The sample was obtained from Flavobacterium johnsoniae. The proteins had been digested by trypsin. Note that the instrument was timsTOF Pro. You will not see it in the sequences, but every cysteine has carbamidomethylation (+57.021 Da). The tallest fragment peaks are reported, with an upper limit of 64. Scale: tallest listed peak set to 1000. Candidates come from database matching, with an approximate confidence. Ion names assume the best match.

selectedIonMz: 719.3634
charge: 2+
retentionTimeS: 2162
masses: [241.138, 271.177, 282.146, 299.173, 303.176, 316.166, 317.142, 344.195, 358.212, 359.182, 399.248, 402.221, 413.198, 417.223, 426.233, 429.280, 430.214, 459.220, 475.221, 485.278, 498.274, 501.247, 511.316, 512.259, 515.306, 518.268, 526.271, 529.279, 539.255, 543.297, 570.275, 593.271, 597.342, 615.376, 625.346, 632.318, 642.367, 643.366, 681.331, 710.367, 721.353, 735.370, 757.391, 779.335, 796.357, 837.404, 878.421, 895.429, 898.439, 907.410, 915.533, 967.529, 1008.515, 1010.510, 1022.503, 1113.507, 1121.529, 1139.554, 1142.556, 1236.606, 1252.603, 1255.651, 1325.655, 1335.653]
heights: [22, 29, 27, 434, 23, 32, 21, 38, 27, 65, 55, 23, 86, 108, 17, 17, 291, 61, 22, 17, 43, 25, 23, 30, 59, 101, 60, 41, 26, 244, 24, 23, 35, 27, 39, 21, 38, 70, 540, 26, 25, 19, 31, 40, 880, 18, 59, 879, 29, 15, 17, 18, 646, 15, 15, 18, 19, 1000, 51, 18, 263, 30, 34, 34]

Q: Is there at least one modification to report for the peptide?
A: No, there is none to report.

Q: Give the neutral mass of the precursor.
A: It comes to 1436.712 Da, via (m/z − 1.00728) × 2.

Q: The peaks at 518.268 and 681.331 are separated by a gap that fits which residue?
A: A difference of 163.063 is observed; it matches tyrosine (Y), residue mass 163.063.

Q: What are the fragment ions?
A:
  1139.554 y9+
  796.357 y6+
  895.429 y7+
  1008.515 y8+
  681.331 y5+
  299.173 b3+
  430.214 b4+
  543.297 b5+
  417.223 y3+
  518.268 y4+
  526.271 b5-NH3+
  515.306 a5+
  779.335 y6-NH3+
  625.346 b6-NH3+
  642.367 b6+
  757.391 b7+
  271.177 a3+
  282.146 b3-NH3+
  710.367 parent-H2O++
  501.247 y4-NH3+
  570.275 y9++
  303.176 y2+
  402.221 a4+
  1121.529 y9-H2O+

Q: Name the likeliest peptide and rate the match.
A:
1. NAIMLVDYTNQR | 0.99

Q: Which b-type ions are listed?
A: b3, b4, b5, b6 and b7.

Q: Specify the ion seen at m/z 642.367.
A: m/z 642.367 is b6+: the first 6 residues (NAIMLV), charge 1+.

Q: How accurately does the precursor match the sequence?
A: The calculated value is m/z 719.3614, and the resulting error is +2.8 ppm.

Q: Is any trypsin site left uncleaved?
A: No site was missed.